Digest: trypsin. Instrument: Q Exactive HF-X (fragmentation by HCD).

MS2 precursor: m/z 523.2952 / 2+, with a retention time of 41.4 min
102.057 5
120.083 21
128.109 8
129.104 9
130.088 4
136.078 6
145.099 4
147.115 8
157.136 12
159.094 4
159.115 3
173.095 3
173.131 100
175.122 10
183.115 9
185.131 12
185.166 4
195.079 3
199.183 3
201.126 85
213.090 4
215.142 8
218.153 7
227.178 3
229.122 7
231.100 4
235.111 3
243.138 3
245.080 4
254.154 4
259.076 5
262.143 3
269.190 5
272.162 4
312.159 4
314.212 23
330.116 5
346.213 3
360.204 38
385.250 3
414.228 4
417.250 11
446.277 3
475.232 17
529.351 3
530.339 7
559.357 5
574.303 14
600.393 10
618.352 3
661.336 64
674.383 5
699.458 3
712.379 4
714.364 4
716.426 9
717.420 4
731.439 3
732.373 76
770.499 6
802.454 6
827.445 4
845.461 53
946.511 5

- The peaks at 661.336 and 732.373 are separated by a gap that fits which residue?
  Spacing 71.037 -> alanine (A), residue mass 71.037.

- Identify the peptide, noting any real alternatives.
  SLLASVDGQR
Confidence in the match: secure, 99%

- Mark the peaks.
  internal LA-28 157.136, a2 173.131, y1 175.122, b2-18 183.115, internal LA 185.131, internal LL-28 199.183, b2 201.126, internal LL 227.178, internal LAS-18 254.154, internal LAS 272.162, b3 314.212, y3 360.204, b4 385.250, y8-18^2 414.228, y4 475.232, y5 574.303, y6 661.336, y7-18 714.364, y7 732.373, y8-18 827.445, y8 845.461

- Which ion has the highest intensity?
  The annotation at m/z 173.131 is a2, which stands for the first 2 residues (SL), charge 1+, minus CO.